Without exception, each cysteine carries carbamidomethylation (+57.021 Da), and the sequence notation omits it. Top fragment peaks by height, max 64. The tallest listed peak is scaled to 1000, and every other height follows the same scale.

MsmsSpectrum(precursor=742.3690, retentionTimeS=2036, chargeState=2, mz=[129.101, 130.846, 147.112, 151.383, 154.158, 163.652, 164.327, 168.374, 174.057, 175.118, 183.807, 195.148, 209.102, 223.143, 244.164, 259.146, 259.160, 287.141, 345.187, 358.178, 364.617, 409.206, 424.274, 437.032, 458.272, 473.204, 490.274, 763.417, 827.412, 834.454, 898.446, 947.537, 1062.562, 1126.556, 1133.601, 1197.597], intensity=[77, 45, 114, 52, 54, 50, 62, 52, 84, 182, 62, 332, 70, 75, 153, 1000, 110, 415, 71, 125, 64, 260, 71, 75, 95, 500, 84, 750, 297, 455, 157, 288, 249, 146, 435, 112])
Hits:
1) [Acetyl]-MIADIAPAHISM[Oxidation]R (confidence 0.80)
Observed mass: 1482.723 Da
Labelled peaks:
* 174.057 = b1
* 175.118 = y1
* 209.102 = int AH
* 259.146 = a2
* 287.141 = b2
* 345.187 = y3-CH4SO
* 358.178 = b3
* 458.272 = y4-CH4SO
* 473.204 = b4
* 763.417 = y7-CH4SO
* 827.412 = y7
* 834.454 = y8-CH4SO
* 898.446 = y8
* 947.537 = y9-CH4SO
* 1062.562 = y10-CH4SO
* 1126.556 = y10
* 1133.601 = y11-CH4SO
* 1197.597 = y11

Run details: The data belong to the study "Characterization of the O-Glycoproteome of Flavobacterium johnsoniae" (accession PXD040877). Organism of origin: Flavobacterium johnsoniae UW101. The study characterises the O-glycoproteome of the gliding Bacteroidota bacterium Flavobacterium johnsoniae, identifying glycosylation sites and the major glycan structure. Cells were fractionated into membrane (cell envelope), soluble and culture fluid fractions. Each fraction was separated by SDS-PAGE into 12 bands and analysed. Experimental condition: strain: UW101; material: soluble fraction; extract: SDS-PAGE gel bands, trypsin digest. The peptides come from proteins digested with trypsin. Mass spectrometer used: Orbitrap Fusion Lumos.